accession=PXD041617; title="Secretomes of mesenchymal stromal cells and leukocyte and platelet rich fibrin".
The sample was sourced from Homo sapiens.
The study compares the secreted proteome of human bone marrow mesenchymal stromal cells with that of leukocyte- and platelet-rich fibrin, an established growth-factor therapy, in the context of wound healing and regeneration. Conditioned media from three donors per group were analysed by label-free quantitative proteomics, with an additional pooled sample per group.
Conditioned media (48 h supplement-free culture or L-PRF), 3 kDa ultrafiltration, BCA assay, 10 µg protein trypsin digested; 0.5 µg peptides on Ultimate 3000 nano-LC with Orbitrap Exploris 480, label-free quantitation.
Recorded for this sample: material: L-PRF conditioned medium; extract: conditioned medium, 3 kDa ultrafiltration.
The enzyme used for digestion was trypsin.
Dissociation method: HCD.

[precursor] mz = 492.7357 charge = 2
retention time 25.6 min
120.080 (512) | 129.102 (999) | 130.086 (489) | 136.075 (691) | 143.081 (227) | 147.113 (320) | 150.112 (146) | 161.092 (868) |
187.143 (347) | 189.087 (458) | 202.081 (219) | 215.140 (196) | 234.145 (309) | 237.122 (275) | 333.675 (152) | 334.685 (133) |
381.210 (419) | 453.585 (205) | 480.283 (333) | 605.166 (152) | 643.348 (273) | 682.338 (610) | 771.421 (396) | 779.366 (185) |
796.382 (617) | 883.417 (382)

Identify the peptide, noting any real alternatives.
{"TSNSDVFSK": 0.99}

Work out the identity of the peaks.
120.080 (Imm-F), 129.102 (y1-H2O), 130.086 (y1-NH3), 147.113 (y1), 161.092 (a2), 189.087 (b2), 202.081 (int. SN), 234.145 (y2), 381.210 (y3), 480.283 (y4), 682.338 (y6), 779.366 (y7-NH3), 796.382 (y7), 883.417 (y8)

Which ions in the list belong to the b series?
b2.

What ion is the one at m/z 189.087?
What appears at m/z 189.087 is b2, namely the first 2 residues (TS), charge 1+.

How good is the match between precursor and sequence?
The theoretical m/z is 492.7353, which gives an error of +0.9 ppm.